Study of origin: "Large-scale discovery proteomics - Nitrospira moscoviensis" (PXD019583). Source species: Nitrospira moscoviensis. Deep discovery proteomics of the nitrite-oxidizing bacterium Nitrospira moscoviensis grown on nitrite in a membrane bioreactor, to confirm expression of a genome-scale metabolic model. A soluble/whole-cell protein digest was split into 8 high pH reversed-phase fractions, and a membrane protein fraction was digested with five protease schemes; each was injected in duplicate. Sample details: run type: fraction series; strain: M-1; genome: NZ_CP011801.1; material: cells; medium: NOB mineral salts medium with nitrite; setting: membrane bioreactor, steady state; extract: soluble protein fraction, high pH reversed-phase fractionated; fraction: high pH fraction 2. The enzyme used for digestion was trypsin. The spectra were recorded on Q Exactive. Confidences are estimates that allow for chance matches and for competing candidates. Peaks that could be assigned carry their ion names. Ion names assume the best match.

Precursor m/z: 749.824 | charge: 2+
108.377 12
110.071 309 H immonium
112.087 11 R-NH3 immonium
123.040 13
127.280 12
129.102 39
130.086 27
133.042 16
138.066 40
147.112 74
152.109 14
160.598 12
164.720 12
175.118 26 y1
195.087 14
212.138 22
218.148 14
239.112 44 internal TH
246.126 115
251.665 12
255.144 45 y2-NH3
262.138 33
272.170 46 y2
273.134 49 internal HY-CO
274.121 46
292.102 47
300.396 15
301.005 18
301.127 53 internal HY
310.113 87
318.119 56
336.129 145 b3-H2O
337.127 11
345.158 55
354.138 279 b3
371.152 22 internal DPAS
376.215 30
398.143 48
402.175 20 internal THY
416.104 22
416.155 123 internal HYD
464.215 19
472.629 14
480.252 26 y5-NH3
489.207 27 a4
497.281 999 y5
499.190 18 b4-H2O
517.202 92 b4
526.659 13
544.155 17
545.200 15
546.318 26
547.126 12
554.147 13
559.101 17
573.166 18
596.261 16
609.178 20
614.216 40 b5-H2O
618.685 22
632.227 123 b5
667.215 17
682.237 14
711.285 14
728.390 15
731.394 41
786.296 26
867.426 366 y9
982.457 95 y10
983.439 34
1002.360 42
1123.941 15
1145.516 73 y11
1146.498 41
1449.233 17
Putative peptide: DTHYDPASDPGAPR
Chance of being right: 0.90
Also possible: nothing close
Calculated mass: 1497.6484 Da; Matched intensity: 68%; Bond coverage: 6 of 13; From protein: EVE domain-containing protein (NITMOv2_4415, A0A0K2GIL6); Residues: 93-106; Order not shown by the fragments: D1-H3, P6-D9, P10-A12